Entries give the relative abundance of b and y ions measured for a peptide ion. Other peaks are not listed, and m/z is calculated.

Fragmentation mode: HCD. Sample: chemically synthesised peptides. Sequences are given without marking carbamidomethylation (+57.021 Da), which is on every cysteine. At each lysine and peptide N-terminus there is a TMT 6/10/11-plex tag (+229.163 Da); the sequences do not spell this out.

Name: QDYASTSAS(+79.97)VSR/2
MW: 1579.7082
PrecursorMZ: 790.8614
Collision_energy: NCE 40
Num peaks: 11
175.119 729 y1
262.151 200 y2
358.229 450 b1
361.219 130 y3
473.256 999 b2
636.319 340 b3
707.356 310 b4
794.388 240 b5
895.436 140 b6
982.468 130 b7
1053.505 50 b8

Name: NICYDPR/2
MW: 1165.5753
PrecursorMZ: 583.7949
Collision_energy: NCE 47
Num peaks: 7
175.119 679 y1
272.172 999 y2
344.213 360 b1
457.297 110 b2
617.328 80 b3
780.391 10 b4
895.418 30 b5

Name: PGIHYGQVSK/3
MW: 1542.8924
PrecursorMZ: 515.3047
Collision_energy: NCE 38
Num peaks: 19
232.158 20 y2++
317.697 659 b4++
376.276 240 y1
384.244 180 b2
399.229 130 b5++
427.740 240 b6++
463.308 799 y2
491.769 240 b7++
497.328 999 b3
524.293 40 y7++
541.303 20 b8++
562.376 360 y3
634.387 400 b4
690.435 100 y4
747.456 360 y5
797.451 30 b5
854.472 50 b6
910.520 90 y6
982.531 20 b7

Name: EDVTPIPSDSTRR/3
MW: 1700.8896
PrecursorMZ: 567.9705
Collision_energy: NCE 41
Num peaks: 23
175.119 370 y1
260.154 230 y4++
317.667 20 y5++
331.220 40 y2
359.213 60 b1
361.183 20 y6++
409.709 480 y7++
432.268 10 y3
466.251 10 y8++
474.240 539 b2
514.778 50 y9++
519.300 90 y4
573.308 529 b3
614.836 30 y11++
634.327 30 y5
672.349 10 y12++
674.356 999 b4
721.359 40 y6
764.396 10 b12++
771.409 50 b5
818.411 180 y7
884.493 70 b6
931.496 10 y8

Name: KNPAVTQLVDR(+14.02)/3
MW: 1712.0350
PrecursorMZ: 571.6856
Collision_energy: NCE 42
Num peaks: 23
189.135 999 y1
294.218 120 b1++
304.162 60 y2
351.239 450 b2++
399.766 160 b3++
403.230 60 y3
435.284 559 b4++
484.818 260 b5++
516.314 100 y4
535.342 170 b6++
587.428 60 b1
599.371 230 b7++
644.373 50 y5
655.913 50 b8++
701.471 70 b2
745.420 190 y6
762.961 20 b10++
844.489 110 y7
869.561 30 b4
915.526 40 y8
1012.579 120 y9
1069.677 10 b6
1126.621 50 y10

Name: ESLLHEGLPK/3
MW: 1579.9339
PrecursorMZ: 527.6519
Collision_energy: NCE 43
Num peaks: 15
237.168 60 y2++
359.213 80 b1
376.276 420 y1
405.240 230 b5++
446.245 300 b2
469.761 130 b6++
473.328 999 y2
498.272 130 b7++
559.329 709 b3
586.413 30 y3
643.434 120 y4
672.413 769 b4
772.477 60 y5
809.472 20 b5
995.536 10 b7

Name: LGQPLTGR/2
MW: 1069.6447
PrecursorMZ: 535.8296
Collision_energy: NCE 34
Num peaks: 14
175.119 430 y1
232.140 80 y2
333.188 90 y3
343.254 470 b1
400.276 140 b2
446.272 20 y4
528.334 999 b3
543.325 370 y5
625.387 30 b4
671.383 40 y6
728.405 380 y7
738.471 210 b5
839.519 110 b6
896.540 100 b7

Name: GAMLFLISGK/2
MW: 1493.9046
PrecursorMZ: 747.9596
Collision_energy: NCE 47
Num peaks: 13
287.192 370 b1
358.229 889 b2
376.276 140 y1
433.297 160 y2
489.269 999 b3
520.329 280 y3
602.353 649 b4
633.413 110 y4
746.497 60 y5
749.422 410 b5
862.506 110 b6
893.566 30 y6
975.590 20 b7

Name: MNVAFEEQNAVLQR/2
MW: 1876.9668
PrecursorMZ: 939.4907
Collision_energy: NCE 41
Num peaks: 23
175.119 699 y1
303.178 120 y2
361.211 599 b1
416.262 130 y3
475.254 999 b2
515.330 90 y4
574.322 529 b3
586.367 110 y5
645.359 719 b4
700.410 70 y6
792.428 340 b5
828.469 150 y7
921.470 280 b6
957.511 120 y8
1050.513 150 b7
1086.554 50 y9
1178.571 50 b8
1233.622 70 y10
1292.614 40 b9
1304.659 100 y11
1363.651 20 b10
1403.728 30 y12
1517.771 40 y13